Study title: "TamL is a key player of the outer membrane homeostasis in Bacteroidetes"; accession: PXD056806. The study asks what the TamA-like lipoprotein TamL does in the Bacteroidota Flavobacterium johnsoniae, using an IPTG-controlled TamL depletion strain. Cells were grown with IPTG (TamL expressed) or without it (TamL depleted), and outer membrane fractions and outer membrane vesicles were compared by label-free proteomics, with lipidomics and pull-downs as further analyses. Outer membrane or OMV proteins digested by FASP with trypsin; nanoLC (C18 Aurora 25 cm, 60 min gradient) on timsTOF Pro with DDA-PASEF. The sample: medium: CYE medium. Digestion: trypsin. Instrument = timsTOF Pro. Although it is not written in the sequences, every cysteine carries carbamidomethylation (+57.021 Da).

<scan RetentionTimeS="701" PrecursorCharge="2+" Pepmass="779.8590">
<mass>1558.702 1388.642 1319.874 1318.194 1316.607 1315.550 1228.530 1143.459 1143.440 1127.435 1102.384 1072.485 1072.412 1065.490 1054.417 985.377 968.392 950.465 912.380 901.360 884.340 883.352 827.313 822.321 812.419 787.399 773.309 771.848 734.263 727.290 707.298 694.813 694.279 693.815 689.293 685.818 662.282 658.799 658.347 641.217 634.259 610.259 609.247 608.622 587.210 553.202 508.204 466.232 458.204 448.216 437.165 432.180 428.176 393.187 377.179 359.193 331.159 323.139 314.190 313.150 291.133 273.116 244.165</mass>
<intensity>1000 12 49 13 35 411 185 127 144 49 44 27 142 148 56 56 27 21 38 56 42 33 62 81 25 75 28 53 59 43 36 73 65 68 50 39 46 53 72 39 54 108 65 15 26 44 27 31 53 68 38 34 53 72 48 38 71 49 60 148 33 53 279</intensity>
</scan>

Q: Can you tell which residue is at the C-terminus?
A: K, that is, lysine.

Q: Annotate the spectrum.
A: precursor (1558.702); b12 (1315.550); y2 (244.165); y10 (1228.530); b4-H2O (313.150); y9 (1065.490); b10 (1072.412); y7 (787.399); y6 (658.347); b4 (331.159); y12^2 (693.815); b6 (609.247); b8 (901.360); b10-H2O (1054.417); y3 (359.193); internal ASYD (437.165); b8-H2O (883.352); y8 (950.465)

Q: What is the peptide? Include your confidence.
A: TAASYDYENGKDPK, 99%